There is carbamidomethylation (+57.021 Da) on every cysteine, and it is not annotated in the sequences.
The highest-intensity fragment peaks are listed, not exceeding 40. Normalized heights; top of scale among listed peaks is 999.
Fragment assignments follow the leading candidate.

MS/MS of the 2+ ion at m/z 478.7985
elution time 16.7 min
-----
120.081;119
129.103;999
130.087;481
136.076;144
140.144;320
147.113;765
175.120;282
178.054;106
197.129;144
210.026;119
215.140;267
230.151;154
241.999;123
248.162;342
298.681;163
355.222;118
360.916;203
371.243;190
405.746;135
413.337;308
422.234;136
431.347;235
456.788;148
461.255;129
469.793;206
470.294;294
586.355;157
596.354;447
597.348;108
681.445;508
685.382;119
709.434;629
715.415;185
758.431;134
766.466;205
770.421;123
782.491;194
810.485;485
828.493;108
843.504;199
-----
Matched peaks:
129.10 → y1-H2O
147.11 → y1
709.43 → b6
681.45 → a6
810.49 → b7
130.09 → y1-NH3
596.35 → b5
248.16 → y2
215.14 → b2
469.79 → precursor-H2O²⁺
843.50 → y7
782.49 → a7
371.24 → b3
298.68 → b5²⁺
586.36 → y5
230.15 → y2-H2O
197.13 → b2-H2O
405.75 → b7²⁺
355.22 → b6²⁺
Ranked matches: {"LTRPQLTK": "confident, 99%"}
Mods: none
Error: +1.0 ppm
Neutral mass: 955.582 Da
Residues the ladder does not order: P4-Q5

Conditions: Protein cleavage by trypsin. Fragmentation was carried out by HCD, with LTQ Orbitrap Elite as the instrument.